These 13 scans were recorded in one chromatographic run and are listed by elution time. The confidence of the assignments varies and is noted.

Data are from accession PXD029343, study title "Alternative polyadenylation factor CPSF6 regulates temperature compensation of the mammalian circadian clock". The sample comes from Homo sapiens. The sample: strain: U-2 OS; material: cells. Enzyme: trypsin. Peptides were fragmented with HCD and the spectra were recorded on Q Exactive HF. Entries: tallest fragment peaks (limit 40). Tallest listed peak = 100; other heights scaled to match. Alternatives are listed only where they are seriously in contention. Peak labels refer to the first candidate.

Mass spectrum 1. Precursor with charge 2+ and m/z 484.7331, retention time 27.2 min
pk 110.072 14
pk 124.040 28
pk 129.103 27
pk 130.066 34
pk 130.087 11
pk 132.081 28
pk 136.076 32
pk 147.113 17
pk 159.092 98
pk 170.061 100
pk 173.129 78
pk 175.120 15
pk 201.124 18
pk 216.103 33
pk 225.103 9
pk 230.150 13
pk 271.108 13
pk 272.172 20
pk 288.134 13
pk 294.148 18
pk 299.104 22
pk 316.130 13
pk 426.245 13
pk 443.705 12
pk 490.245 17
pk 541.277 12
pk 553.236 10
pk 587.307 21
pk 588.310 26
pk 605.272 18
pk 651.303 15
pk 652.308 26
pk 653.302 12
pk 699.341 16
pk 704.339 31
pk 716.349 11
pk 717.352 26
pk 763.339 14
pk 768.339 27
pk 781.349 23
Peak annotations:
  175.120 y1
  272.172 y2
  490.245 y4
  605.272 y5
  768.339 y6
  201.124 b2
  426.245 y4-CH4SO
  541.277 y5-CH4SO
  704.339 y6-CH4SO
  173.129 a2
  136.076 Y immonium
Suggested sequence: SLYDAM(ox)PR, probability 0.85; alternatively something else, probability 0.15

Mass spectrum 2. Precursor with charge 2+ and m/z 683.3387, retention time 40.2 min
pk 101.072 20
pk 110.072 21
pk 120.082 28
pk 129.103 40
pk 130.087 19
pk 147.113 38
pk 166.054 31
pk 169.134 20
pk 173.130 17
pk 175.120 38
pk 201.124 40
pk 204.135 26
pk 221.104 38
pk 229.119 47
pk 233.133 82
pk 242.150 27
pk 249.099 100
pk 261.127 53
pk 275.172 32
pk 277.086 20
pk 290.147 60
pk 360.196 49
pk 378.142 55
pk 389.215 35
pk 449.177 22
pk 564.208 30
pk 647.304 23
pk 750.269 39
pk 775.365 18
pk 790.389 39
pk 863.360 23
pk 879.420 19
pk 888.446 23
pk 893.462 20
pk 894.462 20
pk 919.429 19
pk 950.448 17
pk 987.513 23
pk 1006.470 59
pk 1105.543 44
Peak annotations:
  147.113 y1
  275.172 y2
  790.389 y7
  1006.470 y9
  1105.543 y10
  261.127 b2
  360.196 b3
  129.103 y1-H2O
  130.087 y1-NH3
  233.133 a2
  101.072 Q immonium
Suggested sequence: M(ox)LVSEGDLTEQK, probability 0.99

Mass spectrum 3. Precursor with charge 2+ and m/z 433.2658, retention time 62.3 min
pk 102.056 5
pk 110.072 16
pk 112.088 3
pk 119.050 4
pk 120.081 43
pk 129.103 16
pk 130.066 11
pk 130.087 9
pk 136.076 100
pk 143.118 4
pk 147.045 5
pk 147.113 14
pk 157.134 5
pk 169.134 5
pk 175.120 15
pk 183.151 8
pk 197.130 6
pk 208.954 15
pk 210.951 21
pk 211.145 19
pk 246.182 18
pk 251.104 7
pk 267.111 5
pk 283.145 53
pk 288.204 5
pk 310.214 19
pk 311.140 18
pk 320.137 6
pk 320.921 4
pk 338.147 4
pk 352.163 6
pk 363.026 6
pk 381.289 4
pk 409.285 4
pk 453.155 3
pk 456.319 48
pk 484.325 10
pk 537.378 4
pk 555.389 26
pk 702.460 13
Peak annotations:
  147.113 y1
  246.182 y2
  456.319 y4
  555.389 y5
  702.460 y6
  311.140 b2
  129.103 y1-H2O
  130.087 y1-NH3
  283.145 a2
  169.134 internal-VP-CO
  183.151 internal-PL-CO
  197.130 internal-VP
  211.145 internal-PL
  310.214 internal-VPL
  409.285 internal-VPLV
  120.081 F immonium
  136.076 Y immonium
Suggested sequence: YFVPLVK, probability 0.99

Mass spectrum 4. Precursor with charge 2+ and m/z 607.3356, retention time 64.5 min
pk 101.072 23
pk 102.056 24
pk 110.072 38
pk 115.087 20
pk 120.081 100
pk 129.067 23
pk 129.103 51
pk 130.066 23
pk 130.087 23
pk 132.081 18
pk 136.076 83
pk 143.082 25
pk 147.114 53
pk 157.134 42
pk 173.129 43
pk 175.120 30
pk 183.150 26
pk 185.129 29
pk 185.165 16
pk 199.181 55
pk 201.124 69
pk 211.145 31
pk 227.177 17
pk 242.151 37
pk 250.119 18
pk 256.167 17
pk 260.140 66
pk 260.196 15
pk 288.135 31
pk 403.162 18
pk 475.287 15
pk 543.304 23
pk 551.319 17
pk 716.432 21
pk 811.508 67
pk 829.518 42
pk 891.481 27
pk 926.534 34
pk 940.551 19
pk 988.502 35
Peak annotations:
  147.114 y1
  811.508 y8
  926.534 y9
  288.135 b2
  403.162 b3
  129.103 y1-H2O
  130.087 y1-NH3
  201.124 y2-NH3
  260.140 a2
  256.167 internal-ALA
  101.072 Q immonium
Suggested sequence: TWDPALAQIAK, probability 0.65; alternatively something else, probability 0.35

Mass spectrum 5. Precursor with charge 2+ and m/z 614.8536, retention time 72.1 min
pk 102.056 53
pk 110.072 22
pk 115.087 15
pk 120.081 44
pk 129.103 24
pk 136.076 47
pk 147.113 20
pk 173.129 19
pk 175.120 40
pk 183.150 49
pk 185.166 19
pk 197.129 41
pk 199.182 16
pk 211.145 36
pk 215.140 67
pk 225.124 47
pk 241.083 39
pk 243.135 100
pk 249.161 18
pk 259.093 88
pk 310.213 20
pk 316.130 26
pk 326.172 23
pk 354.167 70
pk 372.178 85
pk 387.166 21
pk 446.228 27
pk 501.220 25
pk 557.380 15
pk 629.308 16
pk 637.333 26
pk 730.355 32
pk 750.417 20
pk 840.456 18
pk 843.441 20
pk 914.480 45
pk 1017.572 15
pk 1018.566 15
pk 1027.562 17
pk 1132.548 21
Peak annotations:
  147.113 y1
  446.228 y4
  1018.566 y9
  211.145 b2
  310.213 b3
  129.103 y1-H2O
  183.150 a2
  120.081 F immonium
Suggested sequence: PIVVFLNPDSK, probability 0.55; alternatively something else, probability 0.45

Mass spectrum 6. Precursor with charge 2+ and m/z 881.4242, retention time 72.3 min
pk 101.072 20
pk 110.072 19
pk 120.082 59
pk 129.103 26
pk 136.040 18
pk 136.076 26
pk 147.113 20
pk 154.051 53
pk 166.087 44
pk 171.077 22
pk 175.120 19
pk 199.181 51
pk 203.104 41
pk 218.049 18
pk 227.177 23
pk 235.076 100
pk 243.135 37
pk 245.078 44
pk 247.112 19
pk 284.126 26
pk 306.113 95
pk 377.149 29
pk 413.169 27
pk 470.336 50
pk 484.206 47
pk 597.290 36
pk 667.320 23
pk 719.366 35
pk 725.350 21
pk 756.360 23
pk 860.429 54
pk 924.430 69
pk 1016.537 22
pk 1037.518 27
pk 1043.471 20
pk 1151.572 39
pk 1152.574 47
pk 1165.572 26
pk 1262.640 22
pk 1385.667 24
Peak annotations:
  175.120 y1
  924.430 y7
  1037.518 y8
  1165.572 y9
  284.126 b3
  413.169 b4
  484.206 b5
  597.290 b6
  725.350 b7
  860.429 y7-CH4SO
  101.072 Q immonium
  136.076 Y immonium
Suggested sequence: DPAEALQLPM(ox)DYVQR, probability 0.40; alternatively something else, probability 0.60

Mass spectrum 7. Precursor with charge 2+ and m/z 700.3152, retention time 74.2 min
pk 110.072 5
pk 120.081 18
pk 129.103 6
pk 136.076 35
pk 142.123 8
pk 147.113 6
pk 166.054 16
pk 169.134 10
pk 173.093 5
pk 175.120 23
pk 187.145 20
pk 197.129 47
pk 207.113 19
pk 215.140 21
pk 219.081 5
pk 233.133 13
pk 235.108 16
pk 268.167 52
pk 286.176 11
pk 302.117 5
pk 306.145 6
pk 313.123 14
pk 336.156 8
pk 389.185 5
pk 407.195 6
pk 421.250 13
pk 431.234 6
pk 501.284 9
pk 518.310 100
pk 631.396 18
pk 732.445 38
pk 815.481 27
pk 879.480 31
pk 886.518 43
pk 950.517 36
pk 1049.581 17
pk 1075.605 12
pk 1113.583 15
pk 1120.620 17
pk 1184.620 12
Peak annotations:
  166.054 y1
  313.123 y2
  120.081 F immonium
  136.076 Y immonium
Suggested sequence: NPEQVDLYQFM(ox), probability 0.25; alternatively something else, probability 0.75

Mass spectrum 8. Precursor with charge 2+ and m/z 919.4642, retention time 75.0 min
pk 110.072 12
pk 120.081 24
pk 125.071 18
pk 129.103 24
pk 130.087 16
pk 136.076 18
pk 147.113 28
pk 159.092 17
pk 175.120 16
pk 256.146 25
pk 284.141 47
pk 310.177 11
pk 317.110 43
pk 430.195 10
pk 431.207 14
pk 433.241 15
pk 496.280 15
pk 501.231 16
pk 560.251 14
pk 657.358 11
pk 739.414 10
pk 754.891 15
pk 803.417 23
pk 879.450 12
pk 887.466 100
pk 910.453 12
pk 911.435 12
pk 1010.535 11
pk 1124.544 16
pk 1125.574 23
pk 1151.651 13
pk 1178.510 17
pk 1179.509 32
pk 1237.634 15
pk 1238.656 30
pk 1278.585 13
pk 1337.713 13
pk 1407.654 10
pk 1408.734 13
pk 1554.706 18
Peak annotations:
  147.113 y1
  310.177 y2
  496.280 y4
  1337.713 y12
  1408.734 y13
  317.110 b3
  430.195 b4
  501.231 b5
  129.103 y1-H2O
  130.087 y1-NH3
  910.453 prec-H2O²⁺
  136.076 Y immonium
Suggested sequence: SNDLAVLDASN(deam)QISVYK, probability 0.50; alternatively SNDLAVLDASNQ(deam)ISVYK, probability 0.05; alternatively something else, probability 0.45

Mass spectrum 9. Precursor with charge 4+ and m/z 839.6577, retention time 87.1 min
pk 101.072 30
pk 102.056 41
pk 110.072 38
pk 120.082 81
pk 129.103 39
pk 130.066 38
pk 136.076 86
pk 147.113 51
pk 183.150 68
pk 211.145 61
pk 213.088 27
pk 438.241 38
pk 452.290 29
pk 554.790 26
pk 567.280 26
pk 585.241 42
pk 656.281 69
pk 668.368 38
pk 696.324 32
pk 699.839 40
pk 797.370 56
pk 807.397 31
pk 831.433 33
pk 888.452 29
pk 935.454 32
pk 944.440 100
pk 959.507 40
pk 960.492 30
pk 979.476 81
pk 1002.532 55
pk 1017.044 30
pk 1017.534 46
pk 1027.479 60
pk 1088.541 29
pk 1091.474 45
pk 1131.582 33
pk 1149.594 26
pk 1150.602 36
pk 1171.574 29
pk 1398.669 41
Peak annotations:
  147.113 y1
  438.241 y3
  567.280 y4
  696.324 y5
  797.370 y6
  944.440 y7
  1091.474 y8
  1398.669 y11
  699.839 y11²⁺
  1027.479 y17²⁺
  211.145 b2
  452.290 b4
  668.368 b6
  831.433 b7
  888.452 b8
  1088.541 b10
  979.476 b18²⁺
  129.103 y1-H2O
  1171.574 b11-H2O
  183.150 a2
  213.088 internal-DP
  101.072 Q immonium
  102.056 E immonium
  110.072 H immonium
  120.082 F immonium
  136.076 Y immonium
Suggested sequence: PIIQSEYGAETIAGFHQDPPLM(ox)FTEEYQK, probability 0.98

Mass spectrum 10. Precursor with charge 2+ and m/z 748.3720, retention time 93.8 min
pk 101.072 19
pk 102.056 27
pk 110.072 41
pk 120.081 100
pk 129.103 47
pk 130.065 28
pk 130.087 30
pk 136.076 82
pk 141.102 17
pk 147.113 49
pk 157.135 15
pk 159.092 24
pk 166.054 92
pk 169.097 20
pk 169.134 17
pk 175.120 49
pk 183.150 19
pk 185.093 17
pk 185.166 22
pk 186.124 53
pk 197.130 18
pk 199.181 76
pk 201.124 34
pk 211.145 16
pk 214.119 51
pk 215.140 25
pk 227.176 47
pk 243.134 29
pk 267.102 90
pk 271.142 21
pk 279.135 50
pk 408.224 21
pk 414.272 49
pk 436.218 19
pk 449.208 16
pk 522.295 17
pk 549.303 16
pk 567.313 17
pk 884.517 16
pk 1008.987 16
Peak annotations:
  166.054 y1
  267.102 y2
  567.313 b6
  449.208 y4-H2O
  436.218 b5-H2O
  549.303 b6-H2O
  102.056 a1
  136.076 Y immonium
Suggested sequence: EGGPLLYEGISLTM(ox), probability 0.60; alternatively something else, probability 0.40

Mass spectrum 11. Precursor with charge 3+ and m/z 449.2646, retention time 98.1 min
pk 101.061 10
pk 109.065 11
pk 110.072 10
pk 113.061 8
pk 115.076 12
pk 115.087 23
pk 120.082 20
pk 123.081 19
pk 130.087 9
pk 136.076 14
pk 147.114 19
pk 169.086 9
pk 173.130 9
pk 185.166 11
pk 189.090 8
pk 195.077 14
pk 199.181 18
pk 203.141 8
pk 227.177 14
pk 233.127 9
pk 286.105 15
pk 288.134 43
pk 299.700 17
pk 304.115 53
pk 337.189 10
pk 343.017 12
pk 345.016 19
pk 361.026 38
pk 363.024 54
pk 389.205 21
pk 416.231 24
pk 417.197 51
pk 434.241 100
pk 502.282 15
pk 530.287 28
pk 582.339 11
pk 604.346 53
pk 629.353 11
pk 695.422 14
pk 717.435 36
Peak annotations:
  147.114 y1
  337.189 y2
  434.241 y3
  604.346 y5
  717.435 y6
  189.090 b2
  304.115 b3
  417.197 b4
  530.287 b5
  629.353 b6
  130.087 y1-NH3
  416.231 y3-H2O
  286.105 b3-H2O
  389.205 a4
  199.181 internal-LI-CO
  227.177 internal-LI
  288.134 internal-PW(kyn)
Suggested sequence: TSDLIVLGLPW(kyn)K, probability 0.90

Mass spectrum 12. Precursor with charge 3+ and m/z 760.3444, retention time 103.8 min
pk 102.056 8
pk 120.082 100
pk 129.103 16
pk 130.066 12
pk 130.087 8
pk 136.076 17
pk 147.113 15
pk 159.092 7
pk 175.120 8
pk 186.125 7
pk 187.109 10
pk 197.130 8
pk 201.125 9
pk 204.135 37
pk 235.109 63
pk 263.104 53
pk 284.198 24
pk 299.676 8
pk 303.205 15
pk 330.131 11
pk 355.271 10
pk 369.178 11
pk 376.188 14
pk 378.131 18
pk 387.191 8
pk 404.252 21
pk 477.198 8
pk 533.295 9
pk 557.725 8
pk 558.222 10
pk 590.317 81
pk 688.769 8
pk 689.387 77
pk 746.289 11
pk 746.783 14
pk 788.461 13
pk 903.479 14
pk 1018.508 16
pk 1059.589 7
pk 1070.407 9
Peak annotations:
  147.113 y1
  204.135 y2
  303.205 y3
  404.252 y4
  533.295 y5
  590.317 y6
  689.387 y7
  788.461 y8
  903.479 y9
  1018.508 y10
  263.104 b2
  376.188 b3
  129.103 y1-H2O
  130.087 y1-NH3
  186.125 y2-H2O
  187.109 y2-NH3
  235.109 a2
  201.125 internal-TV
  330.131 internal-DDV
  378.131 internal-FDD
  387.191 internal-VGET
  477.198 internal-FDDV
  102.056 E immonium
  120.082 F immonium
Suggested sequence: DFIATLEAEAFDDVVGETVGK with an iron(III) ion in place of three protons (+52.911 Da); the site is not settled, probability 0.90

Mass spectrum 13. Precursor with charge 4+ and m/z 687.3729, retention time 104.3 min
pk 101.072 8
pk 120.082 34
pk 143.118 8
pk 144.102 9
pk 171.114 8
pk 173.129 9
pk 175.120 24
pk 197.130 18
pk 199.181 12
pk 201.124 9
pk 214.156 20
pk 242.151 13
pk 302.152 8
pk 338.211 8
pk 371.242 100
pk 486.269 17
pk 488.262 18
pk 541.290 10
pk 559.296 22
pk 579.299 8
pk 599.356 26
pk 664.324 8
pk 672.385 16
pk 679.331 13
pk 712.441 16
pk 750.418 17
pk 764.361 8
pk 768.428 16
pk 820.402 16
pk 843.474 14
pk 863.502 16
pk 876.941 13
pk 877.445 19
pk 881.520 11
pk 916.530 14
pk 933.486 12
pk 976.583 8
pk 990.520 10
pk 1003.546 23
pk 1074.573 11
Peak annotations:
  175.120 y1
  371.242 y3
  486.269 y4
  599.356 y5
  712.441 y6
  916.530 y8
  1003.546 y9
  820.402 y15²⁺
  876.941 y16²⁺
  933.486 y17²⁺
  242.151 b2
  768.428 b8
  881.520 b9
  338.211 b3-NH3
  750.418 b8-H2O
  863.502 b9-H2O
  976.583 b10-H2O
  101.072 a1
  214.156 a2
  173.129 internal-LS-CO
  197.130 internal-PV
  201.124 internal-LS
  120.082 F immonium
  877.445 y16²⁺ M+1
Suggested sequence: QLLSPGTALILLEAQAASGFLLDPVR with an iron(III) ion in place of three protons (+52.911 Da); the site is not settled, probability 0.90